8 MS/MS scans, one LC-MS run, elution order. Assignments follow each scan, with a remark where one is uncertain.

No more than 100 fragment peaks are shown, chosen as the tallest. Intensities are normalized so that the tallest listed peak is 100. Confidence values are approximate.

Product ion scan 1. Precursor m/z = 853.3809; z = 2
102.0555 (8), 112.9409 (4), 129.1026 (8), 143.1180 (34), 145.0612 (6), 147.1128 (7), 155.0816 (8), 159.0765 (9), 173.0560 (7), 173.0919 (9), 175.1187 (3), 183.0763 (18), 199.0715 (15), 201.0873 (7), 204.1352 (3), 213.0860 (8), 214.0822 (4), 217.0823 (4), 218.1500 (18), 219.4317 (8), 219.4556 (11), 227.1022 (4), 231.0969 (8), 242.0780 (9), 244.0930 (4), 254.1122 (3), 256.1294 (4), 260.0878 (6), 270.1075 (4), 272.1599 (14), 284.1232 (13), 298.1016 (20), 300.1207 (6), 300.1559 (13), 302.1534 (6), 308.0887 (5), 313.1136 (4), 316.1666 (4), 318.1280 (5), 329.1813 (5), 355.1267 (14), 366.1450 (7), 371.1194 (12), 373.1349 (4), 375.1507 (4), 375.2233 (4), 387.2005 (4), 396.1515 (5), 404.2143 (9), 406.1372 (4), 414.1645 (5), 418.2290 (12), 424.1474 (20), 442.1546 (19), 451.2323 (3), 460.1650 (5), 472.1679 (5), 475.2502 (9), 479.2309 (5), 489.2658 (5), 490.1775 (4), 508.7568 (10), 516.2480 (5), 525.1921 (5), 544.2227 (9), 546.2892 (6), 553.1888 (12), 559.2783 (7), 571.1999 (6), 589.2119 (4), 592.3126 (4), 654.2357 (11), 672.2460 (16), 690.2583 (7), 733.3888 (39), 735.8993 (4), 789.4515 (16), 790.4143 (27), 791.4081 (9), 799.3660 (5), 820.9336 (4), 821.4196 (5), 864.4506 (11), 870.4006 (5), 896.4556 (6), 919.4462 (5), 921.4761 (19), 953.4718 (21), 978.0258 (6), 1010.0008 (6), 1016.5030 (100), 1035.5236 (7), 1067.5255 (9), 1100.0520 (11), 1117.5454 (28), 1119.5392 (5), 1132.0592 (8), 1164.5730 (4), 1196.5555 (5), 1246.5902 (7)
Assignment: EADGSETPE(cam)PFAAEAK - low; else EADGSETPEPFAAE(cam)AK - very low
Ions assigned (first sequence): 1016.5030 is y9; 733.3888 is y7; 1117.5454 is y10; 298.1016 is b3-H2O; 442.1546 is b5-H2O; 183.0763 is b2-H2O; 218.1500 is y2; 672.2460 is b7-H2O; 355.1267 is b4-H2O; 418.2290 is y4; 508.7568 is y9^2+; 173.0919 is a2; 242.0780 is internal-DGS-H2O; 102.0555 is a1; 129.1026 is y1-H2O; 147.1128 is y1; 559.2783 is y10^2+; 1246.5902 is y11; 690.2583 is b7; 201.0873 is b2; 260.0878 is internal-DGS; 571.1999 is b6-H2O; 300.1207 is internal-SET-H2O; 489.2658 is y5; 329.1813 is y3-H2O; 460.1650 is b5; 516.2480 is internal-PFAAE; 919.4462 is y8; 318.1280 is internal-SET; 244.0930 is internal-ADG; 373.1349 is b4; 387.2005 is internal-PFAA; 589.2119 is b6; 375.1507 is internal-GSET; 316.1666 is internal-PFA

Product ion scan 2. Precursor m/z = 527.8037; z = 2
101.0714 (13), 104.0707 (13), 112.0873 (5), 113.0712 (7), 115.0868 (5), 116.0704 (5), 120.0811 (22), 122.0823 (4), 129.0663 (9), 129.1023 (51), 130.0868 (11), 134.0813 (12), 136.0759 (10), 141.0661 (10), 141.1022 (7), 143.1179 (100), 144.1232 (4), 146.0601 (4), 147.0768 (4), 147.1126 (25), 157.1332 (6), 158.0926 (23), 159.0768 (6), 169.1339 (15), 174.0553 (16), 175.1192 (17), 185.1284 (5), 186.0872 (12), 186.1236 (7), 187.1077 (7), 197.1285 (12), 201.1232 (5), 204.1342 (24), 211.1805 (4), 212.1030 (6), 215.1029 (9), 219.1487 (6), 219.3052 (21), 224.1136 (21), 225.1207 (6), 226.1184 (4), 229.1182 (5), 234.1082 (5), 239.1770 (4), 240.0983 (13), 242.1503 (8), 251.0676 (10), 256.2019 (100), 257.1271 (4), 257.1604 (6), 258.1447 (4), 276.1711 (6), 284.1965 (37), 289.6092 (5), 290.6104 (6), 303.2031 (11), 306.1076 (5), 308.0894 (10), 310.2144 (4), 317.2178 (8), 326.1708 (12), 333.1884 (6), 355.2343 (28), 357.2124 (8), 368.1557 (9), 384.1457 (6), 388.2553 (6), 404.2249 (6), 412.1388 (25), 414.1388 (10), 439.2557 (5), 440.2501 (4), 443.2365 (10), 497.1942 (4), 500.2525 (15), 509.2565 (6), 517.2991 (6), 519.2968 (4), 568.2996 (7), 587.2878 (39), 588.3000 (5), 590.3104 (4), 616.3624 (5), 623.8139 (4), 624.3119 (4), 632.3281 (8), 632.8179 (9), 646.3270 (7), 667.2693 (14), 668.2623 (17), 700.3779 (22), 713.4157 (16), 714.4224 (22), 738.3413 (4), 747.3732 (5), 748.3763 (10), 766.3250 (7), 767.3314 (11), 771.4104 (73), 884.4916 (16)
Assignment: (cam)-LLALSGPGGGR - medium
Ions assigned: 256.2019 is a2; 143.1179 is a1; 771.4104 is y9; 587.2878 is y7; 284.1965 is b2; 355.2343 is b3; 158.0926 is y1-NH3; 700.3779 is y8; 175.1192 is y1; 884.4916 is y10; 500.2525 is y6; 443.2365 is y5; 212.1030 is internal-GPG; 112.0873 is R-NH3 immonium; 258.1447 is internal-LSG; 519.2968 is precursor-NH3^2+; 144.1232 is a1 isotope

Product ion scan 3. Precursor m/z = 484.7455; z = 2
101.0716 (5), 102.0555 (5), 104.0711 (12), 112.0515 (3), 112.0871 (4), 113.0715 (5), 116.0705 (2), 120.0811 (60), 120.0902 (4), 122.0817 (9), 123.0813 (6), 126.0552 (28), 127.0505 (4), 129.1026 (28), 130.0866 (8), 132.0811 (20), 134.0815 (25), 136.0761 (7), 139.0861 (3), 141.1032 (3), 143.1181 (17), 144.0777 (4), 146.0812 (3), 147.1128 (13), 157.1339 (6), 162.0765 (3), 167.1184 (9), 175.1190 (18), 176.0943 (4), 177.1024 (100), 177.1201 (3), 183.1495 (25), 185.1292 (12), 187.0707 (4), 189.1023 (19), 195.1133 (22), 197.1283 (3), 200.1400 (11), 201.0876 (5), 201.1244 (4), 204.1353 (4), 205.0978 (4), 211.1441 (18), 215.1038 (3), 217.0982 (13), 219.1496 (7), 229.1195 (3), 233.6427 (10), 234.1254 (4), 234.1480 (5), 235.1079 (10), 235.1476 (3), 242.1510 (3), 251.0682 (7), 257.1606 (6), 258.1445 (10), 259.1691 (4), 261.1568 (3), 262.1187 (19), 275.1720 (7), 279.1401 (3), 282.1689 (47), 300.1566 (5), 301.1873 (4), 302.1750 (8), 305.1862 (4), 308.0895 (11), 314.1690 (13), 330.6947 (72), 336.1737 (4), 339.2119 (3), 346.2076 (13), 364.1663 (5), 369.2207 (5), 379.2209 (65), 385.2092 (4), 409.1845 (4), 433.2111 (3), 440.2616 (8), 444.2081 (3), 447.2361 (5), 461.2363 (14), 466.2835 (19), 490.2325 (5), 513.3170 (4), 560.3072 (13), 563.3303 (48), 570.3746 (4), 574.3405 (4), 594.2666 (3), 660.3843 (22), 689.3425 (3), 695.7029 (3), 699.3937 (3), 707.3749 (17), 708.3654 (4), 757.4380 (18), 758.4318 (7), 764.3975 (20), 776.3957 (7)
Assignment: (cam)-FGFVDAQK - fairly high
Ions assigned: 177.1024 is a1; 120.0811 is F immonium; 129.1026 is y1-H2O; 764.3975 is y7; 262.1187 is b2; 707.3749 is y6; 461.2363 is y4; 560.3072 is y5; 346.2076 is y3; 147.1128 is y1; 258.1445 is y2-NH3; 130.0866 is y1-NH3; 275.1720 is y2; 257.1606 is y2-H2O; 101.0716 is Q immonium; 234.1254 is a2; 205.0978 is b1; 409.1845 is b3; 444.2081 is y4-NH3; 433.2111 is internal-FVDA

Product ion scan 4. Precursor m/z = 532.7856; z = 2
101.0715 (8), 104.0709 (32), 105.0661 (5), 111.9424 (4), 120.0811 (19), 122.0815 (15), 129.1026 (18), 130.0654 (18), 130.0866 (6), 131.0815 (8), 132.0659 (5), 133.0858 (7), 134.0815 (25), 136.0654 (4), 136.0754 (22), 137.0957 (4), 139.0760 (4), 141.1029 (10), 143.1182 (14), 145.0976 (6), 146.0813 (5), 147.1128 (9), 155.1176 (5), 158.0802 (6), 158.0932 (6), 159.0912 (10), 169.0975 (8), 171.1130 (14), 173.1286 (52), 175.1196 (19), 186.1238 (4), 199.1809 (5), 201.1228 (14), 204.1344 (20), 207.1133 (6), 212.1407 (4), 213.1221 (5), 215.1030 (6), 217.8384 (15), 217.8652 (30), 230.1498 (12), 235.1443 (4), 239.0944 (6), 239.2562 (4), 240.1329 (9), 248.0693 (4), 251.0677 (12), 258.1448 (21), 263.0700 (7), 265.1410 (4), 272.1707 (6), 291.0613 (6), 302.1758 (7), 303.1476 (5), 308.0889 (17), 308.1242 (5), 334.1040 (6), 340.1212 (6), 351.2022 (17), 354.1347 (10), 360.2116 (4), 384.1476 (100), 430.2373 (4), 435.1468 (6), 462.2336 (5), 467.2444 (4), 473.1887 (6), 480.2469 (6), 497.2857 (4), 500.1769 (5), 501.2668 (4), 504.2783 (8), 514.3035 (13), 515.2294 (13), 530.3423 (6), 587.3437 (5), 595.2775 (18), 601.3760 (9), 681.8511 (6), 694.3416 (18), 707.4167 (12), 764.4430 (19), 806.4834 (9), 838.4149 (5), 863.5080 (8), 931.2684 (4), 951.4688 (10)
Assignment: LGSLVDE(cam)FK - very low
Ions assigned: 258.1448 is b3; 120.0811 is F immonium; 694.3416 is y5; 129.1026 is y1-H2O; 595.2775 is y4; 143.1182 is a2; 171.1130 is b2; 230.1498 is a3; 147.1128 is y1; 240.1329 is b3-H2O; 130.0866 is y1-NH3; 480.2469 is y3; 462.2336 is y3-H2O

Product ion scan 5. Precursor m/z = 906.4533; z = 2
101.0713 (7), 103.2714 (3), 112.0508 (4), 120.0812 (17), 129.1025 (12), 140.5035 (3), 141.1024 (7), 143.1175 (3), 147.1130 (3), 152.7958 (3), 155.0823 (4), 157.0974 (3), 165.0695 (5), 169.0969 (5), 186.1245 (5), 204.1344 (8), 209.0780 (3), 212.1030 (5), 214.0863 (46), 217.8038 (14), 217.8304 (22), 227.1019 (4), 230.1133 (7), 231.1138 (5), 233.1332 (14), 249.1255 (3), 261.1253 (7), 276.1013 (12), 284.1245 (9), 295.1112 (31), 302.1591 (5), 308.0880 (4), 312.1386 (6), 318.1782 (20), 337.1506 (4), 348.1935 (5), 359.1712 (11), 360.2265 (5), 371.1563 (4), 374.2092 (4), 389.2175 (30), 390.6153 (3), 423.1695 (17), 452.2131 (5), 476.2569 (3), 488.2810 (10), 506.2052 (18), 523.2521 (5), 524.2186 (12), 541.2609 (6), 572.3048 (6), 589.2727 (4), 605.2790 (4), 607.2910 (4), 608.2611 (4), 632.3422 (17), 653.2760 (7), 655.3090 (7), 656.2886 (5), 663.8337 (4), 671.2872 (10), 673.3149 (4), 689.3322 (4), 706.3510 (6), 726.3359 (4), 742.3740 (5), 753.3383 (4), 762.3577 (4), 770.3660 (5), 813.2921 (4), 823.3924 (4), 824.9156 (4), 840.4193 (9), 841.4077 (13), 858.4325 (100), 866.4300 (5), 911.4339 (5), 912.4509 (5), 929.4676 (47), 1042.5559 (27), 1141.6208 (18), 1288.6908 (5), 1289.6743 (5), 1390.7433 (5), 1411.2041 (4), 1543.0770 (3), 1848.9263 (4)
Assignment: unassigned

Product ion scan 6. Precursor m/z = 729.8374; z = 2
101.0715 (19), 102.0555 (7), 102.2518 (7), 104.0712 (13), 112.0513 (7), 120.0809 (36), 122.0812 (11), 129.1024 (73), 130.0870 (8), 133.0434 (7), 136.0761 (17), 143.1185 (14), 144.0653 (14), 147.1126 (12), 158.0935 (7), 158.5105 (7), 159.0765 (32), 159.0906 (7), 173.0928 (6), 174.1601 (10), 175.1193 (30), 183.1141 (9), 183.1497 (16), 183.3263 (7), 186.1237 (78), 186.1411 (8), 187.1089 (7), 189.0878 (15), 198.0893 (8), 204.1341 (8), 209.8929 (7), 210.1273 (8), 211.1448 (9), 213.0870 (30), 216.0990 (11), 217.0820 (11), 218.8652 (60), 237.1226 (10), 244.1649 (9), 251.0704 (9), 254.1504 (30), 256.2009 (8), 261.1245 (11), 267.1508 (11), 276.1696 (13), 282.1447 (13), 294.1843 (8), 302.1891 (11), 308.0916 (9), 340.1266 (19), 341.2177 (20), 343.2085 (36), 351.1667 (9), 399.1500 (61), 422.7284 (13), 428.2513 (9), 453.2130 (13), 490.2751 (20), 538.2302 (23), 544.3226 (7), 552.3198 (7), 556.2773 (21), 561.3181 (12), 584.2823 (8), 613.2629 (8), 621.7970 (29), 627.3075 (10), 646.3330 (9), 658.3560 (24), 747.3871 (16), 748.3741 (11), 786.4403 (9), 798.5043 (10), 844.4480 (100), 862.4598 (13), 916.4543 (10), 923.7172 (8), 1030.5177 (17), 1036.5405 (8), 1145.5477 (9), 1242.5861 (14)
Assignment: DTPDE(cam)PWAFPAR - medium
Ions assigned: 844.4480 is y7; 399.1500 is internal-PDE(cam); 343.2085 is y3; 120.0809 is F immonium; 175.1193 is y1; 621.7970 is y10^2+; 490.2751 is y4; 1030.5177 is y8; 747.3871 is y6; 189.0878 is a2; 1242.5861 is y10; 422.7284 is y7^2+; 561.3181 is y5; 217.0820 is b2; 1145.5477 is y9; 158.0935 is y1-NH3; 159.0906 is W immonium

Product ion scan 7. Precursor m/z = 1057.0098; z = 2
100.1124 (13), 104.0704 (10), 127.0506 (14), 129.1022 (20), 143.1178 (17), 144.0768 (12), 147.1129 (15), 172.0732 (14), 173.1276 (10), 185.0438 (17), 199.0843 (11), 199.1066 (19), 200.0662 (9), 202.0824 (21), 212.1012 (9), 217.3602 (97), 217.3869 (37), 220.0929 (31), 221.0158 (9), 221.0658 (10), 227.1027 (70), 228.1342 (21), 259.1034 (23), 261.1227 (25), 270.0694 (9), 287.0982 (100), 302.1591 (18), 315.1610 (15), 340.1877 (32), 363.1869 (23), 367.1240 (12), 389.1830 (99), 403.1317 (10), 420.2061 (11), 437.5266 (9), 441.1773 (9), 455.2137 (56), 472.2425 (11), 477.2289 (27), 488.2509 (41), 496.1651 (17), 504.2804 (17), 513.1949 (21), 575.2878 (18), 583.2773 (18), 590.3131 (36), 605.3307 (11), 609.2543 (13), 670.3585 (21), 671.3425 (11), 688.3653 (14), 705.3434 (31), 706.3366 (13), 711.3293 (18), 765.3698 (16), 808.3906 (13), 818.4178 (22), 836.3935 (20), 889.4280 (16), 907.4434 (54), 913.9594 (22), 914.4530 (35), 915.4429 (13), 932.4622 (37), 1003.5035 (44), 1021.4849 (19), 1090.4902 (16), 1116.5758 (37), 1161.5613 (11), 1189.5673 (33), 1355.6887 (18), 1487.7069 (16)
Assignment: ND(cam)PELDQQLANLDLNSEK - medium; else (cam)-NDPELDQQLANLDLNSEK - very low
Ions assigned (first sequence): 287.0982 is b2; 455.2137 is internal-PELD; 1003.5035 is y9; 1116.5758 is y10; 932.4622 is y8; 590.3131 is y5; 914.4530 is y8-H2O; 340.1877 is internal-PEL; 705.3434 is y6; 477.2289 is y4; 259.1034 is a2; 363.1869 is y3; 818.4178 is y7; 913.9594 is y16^2+; 513.1949 is b4; 129.1022 is y1-H2O; 1355.6887 is y12-NH3; 711.3293 is internal-PELDQQ; 496.1651 is b4-NH3; 1487.7069 is y13; 147.1129 is y1; 609.2543 is b5-NH3; 915.4429 is y8-NH3; 367.1240 is b3-NH3; 270.0694 is b2-NH3

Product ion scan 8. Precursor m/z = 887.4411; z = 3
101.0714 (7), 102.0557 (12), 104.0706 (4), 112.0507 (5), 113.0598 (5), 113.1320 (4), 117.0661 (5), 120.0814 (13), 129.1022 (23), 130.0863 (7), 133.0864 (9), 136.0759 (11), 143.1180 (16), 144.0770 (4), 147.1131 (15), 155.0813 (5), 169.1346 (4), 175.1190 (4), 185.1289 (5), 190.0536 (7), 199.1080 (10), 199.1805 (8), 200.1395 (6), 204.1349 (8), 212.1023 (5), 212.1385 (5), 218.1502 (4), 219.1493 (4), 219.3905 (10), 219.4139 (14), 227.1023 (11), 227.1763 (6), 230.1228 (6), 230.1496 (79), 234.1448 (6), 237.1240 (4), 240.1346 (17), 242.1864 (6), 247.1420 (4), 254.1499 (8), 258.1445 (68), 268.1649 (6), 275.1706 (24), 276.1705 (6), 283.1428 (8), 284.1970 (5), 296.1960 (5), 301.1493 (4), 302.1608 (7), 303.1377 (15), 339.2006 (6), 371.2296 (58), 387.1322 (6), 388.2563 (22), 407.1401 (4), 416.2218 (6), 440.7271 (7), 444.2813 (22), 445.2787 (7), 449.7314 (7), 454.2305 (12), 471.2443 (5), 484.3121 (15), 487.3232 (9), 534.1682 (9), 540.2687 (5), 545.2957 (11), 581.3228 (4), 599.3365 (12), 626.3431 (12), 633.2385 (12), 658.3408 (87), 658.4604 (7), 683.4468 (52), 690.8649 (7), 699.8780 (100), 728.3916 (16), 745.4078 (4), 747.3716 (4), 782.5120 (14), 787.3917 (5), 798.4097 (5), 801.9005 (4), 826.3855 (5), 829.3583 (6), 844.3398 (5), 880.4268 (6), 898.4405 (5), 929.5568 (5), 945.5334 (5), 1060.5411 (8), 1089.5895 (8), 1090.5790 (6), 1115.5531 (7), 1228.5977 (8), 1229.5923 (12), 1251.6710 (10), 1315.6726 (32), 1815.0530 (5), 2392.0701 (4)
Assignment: (cam)-SILIDESTQATEPEC(cam)M(ox)VPVVLGAK - medium
Ions assigned: 658.3408 is y12^2+; 230.1496 is a2; 258.1445 is b2; 371.2296 is b3; 683.4468 is y7; 1315.6726 is y12; 275.1706 is y3; 129.1022 is y1-H2O; 388.2563 is y4; 240.1346 is b2-H2O; 728.3916 is b6; 147.1131 is y1; 484.3121 is b4; 782.5120 is y8; 633.2385 is internal-PEC(cam)M(ox)V; 102.0557 is E immonium; 599.3365 is b5; 626.3431 is y12-CH4SO^2+; 227.1023 is internal-EP; 545.2957 is y10^2+; 1251.6710 is y12-CH4SO; 199.1080 is internal-EP-CO; 534.1682 is internal-PEC(cam)M(ox); 487.3232 is y5; 199.1805 is internal-IL-CO; 283.1428 is internal-TQA-H2O; 1089.5895 is y10; 1115.5531 is b10; 101.0714 is Q immonium; 130.0863 is y1-NH3; 387.1322 is internal-PEC(cam); 200.1395 is y2-H2O; 227.1763 is internal-IL; 296.1960 is internal-VPV; 929.5568 is y9; 471.2443 is internal-LIDE; 898.4405 is b8-H2O; 117.0661 is a1; 407.1401 is internal-C(cam)M(ox)V; 581.3228 is b5-H2O; 218.1502 is y2; 301.1493 is internal-TQA

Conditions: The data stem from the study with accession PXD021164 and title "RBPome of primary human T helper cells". This sample is of Homo sapiens origin. The sample: material: CD4+ T helper cells (TH0 culture); treatment: UV crosslinking; extract: oligo-dT RNA interactome capture eluate, RNase treated. The digest was prepared with trypsin. Spectra were acquired by HCD fragmentation; the instrument was Q Exactive HF.